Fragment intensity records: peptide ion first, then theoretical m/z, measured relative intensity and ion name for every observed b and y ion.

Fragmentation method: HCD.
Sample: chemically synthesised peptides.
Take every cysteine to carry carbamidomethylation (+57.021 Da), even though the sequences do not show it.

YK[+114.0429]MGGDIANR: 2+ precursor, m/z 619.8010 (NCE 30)
175.119  3% y1+
289.162  2% y2+
360.199  4% y3+
406.208  15% b2+
473.283  11% y4+
537.249  11% b3+
538.269  19% y9++
588.310  2% y5+
645.331  6% y6+
702.353  44% y7+
766.319  1% b6+
833.393  100% y8+
879.403  1% b7+
1075.531  3% y9+

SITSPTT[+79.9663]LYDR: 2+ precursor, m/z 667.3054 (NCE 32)
175.119  36% y1+
201.123  93% b2+
290.146  14% y2+
302.171  24% b3+
389.203  4% b4+
453.209  36% y3+
473.208  100% y7++
516.724  14% y8++
566.293  38% y4+
945.408  51% y7+
1032.440  24% y8+
1133.487  34% y9+

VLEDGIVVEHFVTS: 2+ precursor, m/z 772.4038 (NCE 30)
106.050  4% y1+
207.098  47% y2+
213.160  100% b2+
306.166  1% y3+
342.202  17% b3+
453.234  2% y4+
457.229  9% b4+
514.251  27% b5+
546.290  9% b10++
590.293  26% y5+
619.824  4% b11++
627.335  16% b6+
666.328  2% y12++
719.336  14% y6+
719.882  1% b13++
726.403  8% b7+
818.404  18% y7+
825.472  3% b8+
917.473  39% y8+
954.514  4% b9+
1030.557  4% y9+
1087.578  16% y10+
1091.573  7% b10+
1202.605  24% y11+
1238.642  15% b11+
1331.648  29% y12+
1337.710  13% b12+
1444.732  4% y13+

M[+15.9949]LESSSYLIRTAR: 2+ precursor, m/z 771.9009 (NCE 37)
175.119  100% y1+
246.156  11% y2+
261.127  28% b2+
347.204  17% y3+
390.169  19% b3+
446.772  14% y7++
490.288  11% y8++
503.305  10% y4+
533.804  25% y9++
577.320  86% y10++
641.841  15% y11++
698.383  46% y12++
1153.632  19% y10+
1282.675  14% y11+

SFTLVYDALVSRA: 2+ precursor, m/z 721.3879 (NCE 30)
235.108  20% b2+
246.156  3% y2+
333.188  13% y3+
336.155  34% b3+
432.257  14% y4+
449.239  15% b4+
545.341  10% y5+
548.308  6% b5+
616.378  26% y6+
676.864  3% b12++
731.405  28% y7+
894.468  100% y8+
897.435  1% b8+
993.536  49% y9+
1106.620  16% y10+
1207.668  15% y11+

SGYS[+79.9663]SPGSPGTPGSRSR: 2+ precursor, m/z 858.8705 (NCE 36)
175.119  23% y1+
262.151  15% y2+
457.744  36% y9++
501.260  11% y10++
578.297  100% y12++
621.813  43% y13++
659.358  39% y6+
817.427  9% y8+
914.480  42% y9+
1001.512  9% y10+
1155.587  26% y12+

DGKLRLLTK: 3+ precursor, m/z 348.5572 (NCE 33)
147.113  100% y1+
173.056  11% b2+
248.160  37% y2+
285.672  39% b5++
301.151  2% b3+
315.719  9% y5++
342.214  15% b6++
361.245  10% y3+
372.261  92% y6++
398.756  7% b7++
414.235  4% b4+
436.308  14% y7++
449.279  3% b8++
464.819  60% y8++
474.329  6% y4+
570.336  15% b5+
630.430  9% y5+
683.420  13% b6+
743.514  26% y6+
796.504  5% b7+

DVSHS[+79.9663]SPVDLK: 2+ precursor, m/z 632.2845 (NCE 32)
147.113  51% y1+
215.103  14% b2+
260.197  100% y2+
375.224  32% y3+
439.194  19% b4+
481.721  22% y8++
525.237  27% y9++
571.345  47% y5+
693.224  9% b6+
790.277  13% b7+
825.375  15% y7+
889.345  14% b8+
1004.372  46% b9+
1049.466  12% y9+

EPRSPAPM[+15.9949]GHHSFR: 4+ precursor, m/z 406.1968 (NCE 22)
273.643  2% y4++
328.820  20% y8+++
370.683  1% y6++
409.219  2% y3+
444.201  5% y7++
492.727  100% y8++
498.246  2% y13+++
528.246  2% y9++
546.278  2% y4+
740.359  3% y6+

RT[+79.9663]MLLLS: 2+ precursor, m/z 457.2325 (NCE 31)
106.050  25% y1+
219.134  19% y2+
338.122  9% b2+
469.163  9% b3+
582.247  70% b4+
695.331  100% b5+
808.415  11% b6+

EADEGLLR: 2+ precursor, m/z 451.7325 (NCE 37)
175.119  55% y1+
201.087  4% b2+
288.203  45% y2+
316.114  1% b3+
401.287  14% y3+
458.309  100% y4+
587.351  40% y5+
702.378  38% y6+
773.415  7% y7+

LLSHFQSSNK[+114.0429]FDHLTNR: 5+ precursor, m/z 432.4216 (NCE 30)
175.119  18% y1+
227.175  11% b2+
252.150  4% y4++
289.162  11% y2+
320.680  47% y5++
378.193  24% y6++
390.210  100% y3+
451.728  59% y7++
503.294  74% y4+
572.797  36% y8++
615.631  8% y14+++
629.818  16% y9++
640.353  37% y5+
644.642  11% y15+++
673.334  14% y10++
716.850  15% y11++
755.379  32% y6+
854.414  8% y13++
902.448  27% y7+